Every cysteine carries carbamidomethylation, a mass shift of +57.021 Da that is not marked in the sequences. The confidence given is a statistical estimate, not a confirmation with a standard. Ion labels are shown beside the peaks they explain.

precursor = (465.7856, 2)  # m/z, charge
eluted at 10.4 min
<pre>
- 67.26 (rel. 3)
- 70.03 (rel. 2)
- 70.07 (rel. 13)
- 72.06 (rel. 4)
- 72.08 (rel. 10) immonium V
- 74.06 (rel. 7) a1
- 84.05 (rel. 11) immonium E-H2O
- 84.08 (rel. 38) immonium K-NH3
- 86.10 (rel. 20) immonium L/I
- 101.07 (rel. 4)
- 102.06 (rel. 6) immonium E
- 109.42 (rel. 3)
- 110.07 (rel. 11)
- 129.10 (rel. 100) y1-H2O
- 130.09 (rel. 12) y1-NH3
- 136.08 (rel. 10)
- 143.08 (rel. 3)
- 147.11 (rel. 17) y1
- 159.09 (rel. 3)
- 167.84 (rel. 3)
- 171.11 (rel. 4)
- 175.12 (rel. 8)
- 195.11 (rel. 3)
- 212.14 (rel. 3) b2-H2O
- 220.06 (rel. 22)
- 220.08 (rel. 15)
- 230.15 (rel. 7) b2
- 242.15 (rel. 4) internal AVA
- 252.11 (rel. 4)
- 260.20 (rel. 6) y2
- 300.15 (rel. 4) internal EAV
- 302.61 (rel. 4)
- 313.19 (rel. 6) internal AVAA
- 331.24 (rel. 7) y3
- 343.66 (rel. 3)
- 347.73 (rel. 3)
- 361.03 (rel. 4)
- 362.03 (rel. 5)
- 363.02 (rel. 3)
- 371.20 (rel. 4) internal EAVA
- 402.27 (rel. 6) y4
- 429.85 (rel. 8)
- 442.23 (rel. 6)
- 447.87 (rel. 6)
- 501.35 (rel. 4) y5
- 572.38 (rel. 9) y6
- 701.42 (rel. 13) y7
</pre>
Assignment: TKEAVAALK (confidence 99%)
Mods: none | Molecular formula: C41H75N11O13 | Precursor mass error: +2.2 ppm | Intensity explained: 65% | Measured neutral mass: 929.557 Da | Order not fixed by the main ion series: T1-K2

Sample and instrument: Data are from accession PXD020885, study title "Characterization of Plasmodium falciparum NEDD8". In terms of species, the sample is from Saccharomyces cerevisiae. Sample conditions: strain: BY4741; material: anti-HA immunoprecipitate of cell lysate; genotype: rub1 deletion expressing HA-tagged P. falciparum NEDD8; treatment: anti-HA immunoprecipitation; medium: YPD; extract: in-gel tryptic digest. Cleaved with trypsin. Data were collected with HCD fragmentation on Q Exactive HF.